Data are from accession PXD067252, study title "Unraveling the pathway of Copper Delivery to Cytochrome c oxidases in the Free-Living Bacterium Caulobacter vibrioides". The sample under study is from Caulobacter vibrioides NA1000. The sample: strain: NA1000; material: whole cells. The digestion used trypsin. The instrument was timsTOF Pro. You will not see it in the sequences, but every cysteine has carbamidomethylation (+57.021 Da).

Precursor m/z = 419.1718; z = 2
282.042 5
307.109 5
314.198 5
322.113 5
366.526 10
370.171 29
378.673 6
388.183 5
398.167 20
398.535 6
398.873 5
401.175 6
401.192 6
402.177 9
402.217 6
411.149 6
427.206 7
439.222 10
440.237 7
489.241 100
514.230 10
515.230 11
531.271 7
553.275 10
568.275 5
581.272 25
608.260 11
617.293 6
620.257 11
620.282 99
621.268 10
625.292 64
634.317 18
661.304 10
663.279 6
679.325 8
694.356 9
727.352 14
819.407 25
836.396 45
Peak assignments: 401.175 (y4-NH3) | 489.241 (y5) | 620.282 (y6)
ID: GCMAGGER
Conf.: 0.90
Backbone bonds with an ion: 2 of 7
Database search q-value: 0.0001
Protein match: Rrf2 family protein (CCNA_01942, A0A0H3C7T4)
Measured neutral mass: 836.329 Da